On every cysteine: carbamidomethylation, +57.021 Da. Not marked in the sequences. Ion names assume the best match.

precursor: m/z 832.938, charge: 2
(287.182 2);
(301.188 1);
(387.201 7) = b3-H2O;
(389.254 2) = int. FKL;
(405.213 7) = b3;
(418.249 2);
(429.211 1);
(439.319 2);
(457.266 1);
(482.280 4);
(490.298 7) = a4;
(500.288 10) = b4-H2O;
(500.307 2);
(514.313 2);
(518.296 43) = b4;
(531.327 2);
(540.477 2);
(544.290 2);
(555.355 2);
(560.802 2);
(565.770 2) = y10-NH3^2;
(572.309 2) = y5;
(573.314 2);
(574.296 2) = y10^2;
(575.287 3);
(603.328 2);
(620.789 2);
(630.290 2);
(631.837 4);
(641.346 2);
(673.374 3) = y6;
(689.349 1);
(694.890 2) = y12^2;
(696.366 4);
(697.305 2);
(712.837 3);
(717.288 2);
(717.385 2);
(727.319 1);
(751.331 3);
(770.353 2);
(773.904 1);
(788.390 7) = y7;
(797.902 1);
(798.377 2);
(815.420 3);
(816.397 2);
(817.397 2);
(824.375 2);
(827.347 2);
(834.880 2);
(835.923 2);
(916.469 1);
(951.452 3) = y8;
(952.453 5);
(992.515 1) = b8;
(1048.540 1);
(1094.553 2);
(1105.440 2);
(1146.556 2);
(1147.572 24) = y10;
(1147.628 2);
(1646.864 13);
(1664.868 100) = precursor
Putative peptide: EFKLPVYDTPQATR
Probability: 99%
Matched intensity: 67%; Backbone bonds with an ion: 7 of 13; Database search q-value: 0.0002; Precursor neutral mass: 1663.861 Da; Stretches of unproven order: E1-F2, P5-V6, P10-R14

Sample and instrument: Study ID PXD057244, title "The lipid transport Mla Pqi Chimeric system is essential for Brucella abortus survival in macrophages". Sampled organism(s): Brucella abortus. Protease for the digest: trypsin. Mass spectrometer: timsTOF Pro.